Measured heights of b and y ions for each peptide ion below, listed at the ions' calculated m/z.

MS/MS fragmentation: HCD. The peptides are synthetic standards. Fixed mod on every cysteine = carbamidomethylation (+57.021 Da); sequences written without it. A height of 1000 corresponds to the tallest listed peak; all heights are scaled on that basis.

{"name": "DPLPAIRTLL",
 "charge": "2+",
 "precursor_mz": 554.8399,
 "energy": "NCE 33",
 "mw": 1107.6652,
 "peaks": [[132.102,10,"y1+"],[213.087,240,"b2+"],[326.171,120,"b3+"],[392.258,220,"y7++"],[448.800,10,"y8++"],[502.335,20,"y4+"],[615.419,40,"y5+"],[686.456,80,"y6+"],[783.509,1000,"y7+"],[896.593,60,"y8+"]]}

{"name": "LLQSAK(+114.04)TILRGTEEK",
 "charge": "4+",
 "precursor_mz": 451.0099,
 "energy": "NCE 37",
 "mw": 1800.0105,
 "peaks": [[147.113,830,"y1+"],[227.175,280,"b2+"],[276.155,480,"y2+"],[355.234,100,"b3+"],[360.188,70,"y6++"],[416.730,150,"y7++"],[473.272,330,"y8++"],[523.796,1000,"y9++"],[563.267,200,"y5+"],[644.865,240,"y10++"],[680.383,100,"y11++"],[719.368,200,"y6+"],[723.899,220,"y12++"],[832.452,470,"y7+"],[945.536,270,"y8+"],[1046.584,730,"y9+"]]}

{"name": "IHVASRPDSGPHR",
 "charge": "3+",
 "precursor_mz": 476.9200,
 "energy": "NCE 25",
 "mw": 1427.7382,
 "peaks": [[175.119,30,"y1+"],[251.150,270,"b2+"],[350.219,70,"b3+"],[438.738,20,"b8++"],[504.752,20,"y9++"],[540.271,280,"y10++"],[553.284,60,"y5+"],[589.805,1000,"y11++"],[627.821,10,"b12++"],[658.334,40,"y12++"],[765.364,10,"y7+"]]}

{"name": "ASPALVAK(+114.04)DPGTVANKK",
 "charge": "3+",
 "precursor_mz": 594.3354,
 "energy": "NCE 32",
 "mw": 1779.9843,
 "peaks": [[147.113,150,"y1+"],[159.076,180,"b2+"],[256.129,110,"b3+"],[275.208,50,"y2+"],[327.166,80,"b4+"],[389.251,80,"y3+"],[407.743,770,"y8++"],[440.250,60,"b5+"],[460.288,170,"y4+"],[465.256,40,"y9++"],[539.319,20,"b6+"],[559.356,130,"y5+"],[586.325,120,"y10++"],[621.844,390,"y11++"],[660.404,130,"y6+"],[671.378,380,"y12++"],[717.425,200,"y7+"],[727.920,360,"y13++"],[763.438,250,"y14++"],[811.965,320,"y15++"],[814.478,1000,"y8+"],[929.505,250,"y9+"],[1171.643,70,"y10+"],[1242.680,90,"y11+"],[1341.749,40,"y12+"]]}

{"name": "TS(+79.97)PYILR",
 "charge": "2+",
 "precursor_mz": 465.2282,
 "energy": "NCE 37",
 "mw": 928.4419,
 "peaks": [[175.119,300,"y1+"],[269.053,50,"b2+"],[288.203,180,"y2+"],[331.205,70,"y5++"],[401.287,450,"y3+"],[564.350,1000,"y4+"],[661.403,310,"y5+"]]}